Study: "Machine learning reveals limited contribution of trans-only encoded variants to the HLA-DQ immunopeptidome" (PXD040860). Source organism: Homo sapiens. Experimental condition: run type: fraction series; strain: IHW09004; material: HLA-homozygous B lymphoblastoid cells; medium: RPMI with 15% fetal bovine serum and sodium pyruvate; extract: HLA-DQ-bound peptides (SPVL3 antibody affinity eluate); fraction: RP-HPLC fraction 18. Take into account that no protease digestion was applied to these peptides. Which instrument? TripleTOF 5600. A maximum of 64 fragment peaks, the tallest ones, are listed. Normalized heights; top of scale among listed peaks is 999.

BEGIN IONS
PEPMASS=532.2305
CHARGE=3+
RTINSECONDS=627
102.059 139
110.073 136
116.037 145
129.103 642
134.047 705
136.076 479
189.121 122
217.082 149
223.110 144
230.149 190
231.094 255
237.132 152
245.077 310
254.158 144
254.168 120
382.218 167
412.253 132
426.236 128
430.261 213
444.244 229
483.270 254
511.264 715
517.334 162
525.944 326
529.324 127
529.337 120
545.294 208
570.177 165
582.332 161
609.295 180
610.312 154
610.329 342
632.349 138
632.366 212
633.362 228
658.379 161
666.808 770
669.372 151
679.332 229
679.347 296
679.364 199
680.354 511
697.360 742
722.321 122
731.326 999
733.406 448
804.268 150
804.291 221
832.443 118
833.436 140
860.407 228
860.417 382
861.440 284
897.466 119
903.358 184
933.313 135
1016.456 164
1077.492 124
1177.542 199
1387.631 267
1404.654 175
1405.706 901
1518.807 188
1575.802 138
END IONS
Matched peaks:
b13++ 731.326
b12++ 666.808
y1 134.047
y2-H2O 245.077
b4 430.261
b11++ 609.295
b7++ 382.218
y1-H2O 116.037
Imm-H 110.073
b4-H2O 412.253
b13-H2O++ 722.321
b5 529.337
Candidates, best first:
* STKLVSFHDDSDED	90%
Modified residues: none
Chemical formula: C66H99N17O29
Matched intensity: 24%